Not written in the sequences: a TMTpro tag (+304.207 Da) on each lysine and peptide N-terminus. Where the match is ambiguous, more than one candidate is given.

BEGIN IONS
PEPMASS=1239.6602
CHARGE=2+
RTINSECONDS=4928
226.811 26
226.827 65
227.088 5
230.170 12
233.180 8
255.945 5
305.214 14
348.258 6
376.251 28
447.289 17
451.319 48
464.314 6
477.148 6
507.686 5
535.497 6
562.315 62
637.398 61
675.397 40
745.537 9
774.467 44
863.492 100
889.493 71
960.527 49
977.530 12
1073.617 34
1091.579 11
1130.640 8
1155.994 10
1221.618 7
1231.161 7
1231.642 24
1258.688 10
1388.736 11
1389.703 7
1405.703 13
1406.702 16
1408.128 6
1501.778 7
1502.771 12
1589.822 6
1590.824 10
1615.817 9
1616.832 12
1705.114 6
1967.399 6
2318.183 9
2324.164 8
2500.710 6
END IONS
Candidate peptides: {"AADLVDALGQENNPEWK": 0.99}
Modifications: only the fixed ones
Molecular formula: C97[13C]14H174N24[15N]4O35
Theoretical neutral mass: 2477.3047 Da
Precursor mass error: +0.4 ppm
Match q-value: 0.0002
Order taken from the database: P14-E15
Fragment matches: y4 863.492, b6 889.493, b3 562.315, y2 637.398, b7 960.527, y1 451.319, b5 774.467, b4 675.397, b8 1073.617, b1 376.251, b2 447.289, y9 isotope 1406.702, intact tag 305.214, y9 1405.703, b12 isotope 1502.771, y5 977.530, b13 isotope 1616.832, y6 1091.579, b10 1258.688, y11 isotope 1590.824, b13 1615.817, b9 1130.640, b12 1501.778, y11 1589.822, a1 348.258

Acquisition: Protease: trypsin. Which instrument? Orbitrap Fusion Lumos.